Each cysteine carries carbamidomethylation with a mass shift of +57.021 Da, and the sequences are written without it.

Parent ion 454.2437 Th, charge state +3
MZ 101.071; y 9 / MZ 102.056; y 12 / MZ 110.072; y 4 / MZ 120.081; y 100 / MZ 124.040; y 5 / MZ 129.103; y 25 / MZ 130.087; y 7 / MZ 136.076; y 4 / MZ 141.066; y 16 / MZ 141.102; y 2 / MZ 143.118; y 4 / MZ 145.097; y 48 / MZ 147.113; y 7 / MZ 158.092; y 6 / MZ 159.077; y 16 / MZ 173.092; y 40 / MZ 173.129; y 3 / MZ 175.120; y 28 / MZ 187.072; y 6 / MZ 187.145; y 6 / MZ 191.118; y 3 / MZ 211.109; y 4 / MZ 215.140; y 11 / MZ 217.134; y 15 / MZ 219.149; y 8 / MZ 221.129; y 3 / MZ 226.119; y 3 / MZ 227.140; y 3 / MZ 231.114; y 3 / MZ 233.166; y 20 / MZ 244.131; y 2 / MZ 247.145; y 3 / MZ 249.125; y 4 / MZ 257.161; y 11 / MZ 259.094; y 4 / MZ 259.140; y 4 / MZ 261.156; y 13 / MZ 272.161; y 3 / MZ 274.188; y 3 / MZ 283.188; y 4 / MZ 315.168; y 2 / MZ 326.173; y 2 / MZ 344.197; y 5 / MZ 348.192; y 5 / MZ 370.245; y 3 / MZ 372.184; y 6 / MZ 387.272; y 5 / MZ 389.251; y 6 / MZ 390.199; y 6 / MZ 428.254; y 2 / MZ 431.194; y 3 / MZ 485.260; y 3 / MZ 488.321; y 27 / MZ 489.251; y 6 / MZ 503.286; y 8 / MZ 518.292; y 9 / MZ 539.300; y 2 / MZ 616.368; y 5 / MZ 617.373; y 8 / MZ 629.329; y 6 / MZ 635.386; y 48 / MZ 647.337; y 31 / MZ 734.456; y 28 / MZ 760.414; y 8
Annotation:
147.11 → y1+ +K
261.16 → y3+ +GG
390.20 → y4+ +E
503.29 → y5+ +L
616.37 → y6+ +I
539.30 → y10++
187.07 → b2+ +GE
431.19 → b4+ +PF
129.10 → y1-H2O+
130.09 → y1-NH3+
244.13 → y3-NH3+
159.08 → a2+
315.17 → internal-ADK
428.25 → internal-ADKI
102.06 → immonium E
120.08 → immonium F
Rank 1: GEPFADKILEGGK
Estimated confidence: confident, 99%
Alternative assignments: none
Mods: none; Matched intensity: 31%; Backbone bonds with an ion: 8 of 12; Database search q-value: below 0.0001; From protein: Efflux RND transporter periplasmic adaptor subunit (FUT82_12195, A0A0B7GRZ7); Residues: 280-292
Likely interfering peptide: TAVFTIVR, 2+, precursor 453.78. Ions: b2+ 173.09, y1+ 175.12, b3+ 272.16, y2+ 274.19, y3+ 387.27, y4+ 488.32, y5+ 635.39, y6+ 734.46

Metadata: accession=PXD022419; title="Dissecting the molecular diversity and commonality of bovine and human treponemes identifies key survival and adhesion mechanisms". Recorded for this sample: material: cell pellet. The digest was prepared with trypsin. Data acquired on Q Exactive.